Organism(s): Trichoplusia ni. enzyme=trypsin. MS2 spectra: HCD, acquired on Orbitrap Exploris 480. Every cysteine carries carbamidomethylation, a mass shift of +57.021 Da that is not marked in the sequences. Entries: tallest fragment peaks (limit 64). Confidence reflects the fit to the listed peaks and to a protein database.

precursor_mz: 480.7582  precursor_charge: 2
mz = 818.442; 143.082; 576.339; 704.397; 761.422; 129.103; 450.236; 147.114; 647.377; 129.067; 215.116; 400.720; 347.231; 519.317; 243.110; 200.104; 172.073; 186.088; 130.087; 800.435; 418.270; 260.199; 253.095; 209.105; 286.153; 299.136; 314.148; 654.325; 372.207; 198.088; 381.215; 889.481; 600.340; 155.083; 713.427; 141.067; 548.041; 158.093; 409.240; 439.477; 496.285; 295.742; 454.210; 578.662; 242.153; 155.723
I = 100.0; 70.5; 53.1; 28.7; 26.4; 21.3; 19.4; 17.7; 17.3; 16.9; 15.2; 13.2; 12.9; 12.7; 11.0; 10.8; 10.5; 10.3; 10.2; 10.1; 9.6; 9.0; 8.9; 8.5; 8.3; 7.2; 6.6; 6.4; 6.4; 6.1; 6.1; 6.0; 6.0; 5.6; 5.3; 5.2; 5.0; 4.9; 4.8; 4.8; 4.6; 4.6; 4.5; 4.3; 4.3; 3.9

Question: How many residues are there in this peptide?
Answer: Length: 12 residues.

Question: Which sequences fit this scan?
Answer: AAGGGAGTASLK
Certainty: confident
Next best: none

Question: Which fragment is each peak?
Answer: 129.07 (internal AG); 129.10 (y1-H2O); 130.09 (y1-NH3); 143.08 (b2); 147.11 (y1); 172.07 (internal GGG); 186.09 (internal AGG); 200.10 (b3); 243.11 (internal AGGG); 260.20 (y2); 286.15 (a5); 314.15 (b5); 347.23 (y3); 372.21 (y9-H2O^2+); 381.22 (y9^2+); 400.72 (y10-H2O^2+); 418.27 (y4); 519.32 (y5); 576.34 (y6); 647.38 (y7); 704.40 (y8); 761.42 (y9); 800.44 (y10-H2O); 818.44 (y10); 889.48 (y11)

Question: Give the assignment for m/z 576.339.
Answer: That's y6 at m/z 576.339, in other words the last 6 residues (GTASLK), charge 1+.

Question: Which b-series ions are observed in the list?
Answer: b2, b3 and b5.

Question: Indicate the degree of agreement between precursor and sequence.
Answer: From the calculated m/z, 480.7591, an error of -1.8 ppm follows.

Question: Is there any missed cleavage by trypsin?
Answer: There are none.